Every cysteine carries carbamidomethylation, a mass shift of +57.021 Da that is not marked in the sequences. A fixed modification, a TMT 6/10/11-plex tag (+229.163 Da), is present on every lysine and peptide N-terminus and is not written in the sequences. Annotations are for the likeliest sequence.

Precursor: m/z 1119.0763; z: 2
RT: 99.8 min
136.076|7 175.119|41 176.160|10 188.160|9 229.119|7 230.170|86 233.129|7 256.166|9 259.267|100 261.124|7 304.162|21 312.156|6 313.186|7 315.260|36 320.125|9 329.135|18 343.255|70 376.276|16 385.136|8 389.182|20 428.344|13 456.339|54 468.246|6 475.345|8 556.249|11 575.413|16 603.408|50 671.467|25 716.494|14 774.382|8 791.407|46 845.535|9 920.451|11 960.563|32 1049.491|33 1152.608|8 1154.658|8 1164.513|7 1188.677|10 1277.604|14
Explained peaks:
175.119  y1 +R
791.407  y6
920.451  y7 +E
1049.491  y8 +E
1164.513  y9 +D
1277.604  y10 +I
343.255  b1 +L
456.339  b2 +L
603.408  b3 +F
716.494  b4 +I
845.535  b5 +E
960.563  b6 +D
1188.677  b8 +ID
774.382  y6-17
315.260  a1
428.344  a2
575.413  a3
229.119  internal DI
233.129  internal PY-28
261.124  internal PY
389.182  internal PYQ
136.076  Imm-Y
230.170  intact tag
Proposed sequence: LLFIEDIDEEPYQIDR (99%)
Calculated monoisotopic mass: 2236.1466 Da
Precursor mass error: -3.8 ppm
Intensity explained: 68%
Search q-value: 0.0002
Organism: Bacillus subtilis

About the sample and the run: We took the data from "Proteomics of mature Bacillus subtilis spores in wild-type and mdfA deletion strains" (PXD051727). Sample species: Bacillus subtilis PY79. Sample conditions: strain: PY79; material: mature spores; extract: high pH reversed-phase peptide fraction; fraction: 1. Proteins were digested with trypsin. The mass spectrometer used for acquisition was Orbitrap Fusion.